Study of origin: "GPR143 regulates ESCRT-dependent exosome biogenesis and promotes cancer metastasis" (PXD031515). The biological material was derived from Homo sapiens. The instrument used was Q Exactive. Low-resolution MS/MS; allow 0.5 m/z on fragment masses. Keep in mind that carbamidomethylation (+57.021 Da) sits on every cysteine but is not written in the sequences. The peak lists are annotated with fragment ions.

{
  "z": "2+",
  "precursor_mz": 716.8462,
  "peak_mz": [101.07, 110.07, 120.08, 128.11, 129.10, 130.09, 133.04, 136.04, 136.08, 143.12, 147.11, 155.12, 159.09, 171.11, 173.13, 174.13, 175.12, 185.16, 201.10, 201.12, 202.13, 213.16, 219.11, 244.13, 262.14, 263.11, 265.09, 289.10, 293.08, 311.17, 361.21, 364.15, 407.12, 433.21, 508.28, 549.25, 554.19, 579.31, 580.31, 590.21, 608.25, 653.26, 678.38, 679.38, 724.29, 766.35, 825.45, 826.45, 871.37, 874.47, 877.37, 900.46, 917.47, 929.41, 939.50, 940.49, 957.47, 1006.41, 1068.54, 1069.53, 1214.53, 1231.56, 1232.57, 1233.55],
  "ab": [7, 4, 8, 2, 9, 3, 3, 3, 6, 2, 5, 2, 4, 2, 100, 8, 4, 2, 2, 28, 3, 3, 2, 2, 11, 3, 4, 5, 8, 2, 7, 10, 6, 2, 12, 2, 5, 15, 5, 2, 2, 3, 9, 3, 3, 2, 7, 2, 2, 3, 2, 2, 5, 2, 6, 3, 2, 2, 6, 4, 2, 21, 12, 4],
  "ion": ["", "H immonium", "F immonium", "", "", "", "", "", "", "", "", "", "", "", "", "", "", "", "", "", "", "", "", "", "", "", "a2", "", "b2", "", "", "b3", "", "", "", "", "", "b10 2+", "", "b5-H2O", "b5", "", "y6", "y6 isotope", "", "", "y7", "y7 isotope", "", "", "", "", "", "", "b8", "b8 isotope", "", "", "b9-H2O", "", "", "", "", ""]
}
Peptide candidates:
  (ac)-HLADEFSPFATR 0.99
Modified residues: acetylation on the N-terminus
Error: -0.3 ppm
Observed mass: 1431.678 Da
Order not fixed by the main ion series: H1-L2, D4-E5, S7-P8, F9-A10, T11-R12